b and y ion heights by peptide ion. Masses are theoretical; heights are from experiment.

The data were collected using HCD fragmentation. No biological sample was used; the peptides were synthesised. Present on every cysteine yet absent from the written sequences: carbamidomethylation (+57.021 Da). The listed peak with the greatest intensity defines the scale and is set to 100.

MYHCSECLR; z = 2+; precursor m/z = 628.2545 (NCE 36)
175.12 12 y1
288.20 3 y2
432.17 15 b3
448.23 9 y3
481.20 45 y7 2+
562.73 4 y8 2+
577.28 7 y4
664.31 42 y5
824.34 100 y6
961.40 30 y7
1124.46 5 y8

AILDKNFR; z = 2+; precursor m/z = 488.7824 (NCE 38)
175.12 17 y1
185.13 30 b2
282.67 8 y4 2+
322.19 12 y2
340.18 9 y5 2+
396.72 12 y6 2+
436.23 27 y3
453.26 4 y7 2+
564.33 93 y4
679.35 85 y5
792.44 100 y6
905.52 5 y7

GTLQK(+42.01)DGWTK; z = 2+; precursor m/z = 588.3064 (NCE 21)
159.08 10 b2
248.16 21 y2
272.16 4 b3
400.22 12 b4
434.24 5 y3
452.73 34 y7 2+
491.26 15 y4
509.27 100 y8 2+
559.80 5 y9 2+
606.29 36 y5
685.35 5 b6
742.37 1 b7
776.39 57 y6
904.45 49 y7
928.45 11 b8
1017.54 18 y8
1029.50 9 b9

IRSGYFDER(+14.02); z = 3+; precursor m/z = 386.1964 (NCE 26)
189.13 18 y1
217.11 2 y3 2+
270.19 4 b2
290.64 11 y4 2+
318.18 40 y2
357.22 1 b3
414.25 31 b4
433.20 100 y3
522.25 7 y8 2+
577.31 88 b5
580.27 38 y4
724.38 4 b6

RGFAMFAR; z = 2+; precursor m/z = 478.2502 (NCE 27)
175.12 100 y1
214.13 3 b2
246.16 4 y2
355.68 4 b6 2+
361.20 3 b3
391.19 3 b7 2+
393.22 7 y3
432.24 9 b4
524.26 6 y4
563.28 47 b5
595.30 13 y5
710.34 54 b6
742.37 12 y6
781.38 70 b7
799.39 78 y7

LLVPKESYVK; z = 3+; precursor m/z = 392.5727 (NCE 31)
147.11 18 y1
227.18 15 b2
246.18 6 y2
377.21 6 y6 2+
409.24 3 y3
425.74 100 y7 2+
475.27 8 y8 2+
496.28 10 y4
625.32 28 y5
753.41 27 y6
850.47 43 y7

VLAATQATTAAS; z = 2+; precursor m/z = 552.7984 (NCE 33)
106.05 40 y1
177.09 46 y2
213.16 100 b2
248.12 4 y3
284.20 33 b3
349.17 2 y4
355.23 10 b4
450.22 3 y5
456.28 6 b5
584.34 13 b6
655.38 19 b7
756.43 6 b8
857.47 3 b9
928.51 3 b10

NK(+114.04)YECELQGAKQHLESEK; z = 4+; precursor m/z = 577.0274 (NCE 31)
147.11 17 y1
357.19 29 b2
363.19 13 y3
376.20 4 y10 3+
418.89 6 y11 3+
456.58 12 y12 3+
469.69 6 b6 2+
492.23 12 y4
499.77 10 y8 2+
520.25 15 b3
535.29 6 y9 2+
552.94 9 y14 3+
563.80 100 y10 2+
595.95 7 y15 3+
605.31 10 y5
627.83 51 y11 2+
649.29 12 b4
650.31 57 y16 3+
684.37 50 y12 2+
731.02 17 y17 3+
742.37 15 y6
748.89 16 y13 2+
809.32 11 b5
828.90 29 y14 2+
893.43 10 y15 2+
938.37 35 b6
1051.45 6 b7
1126.59 4 y10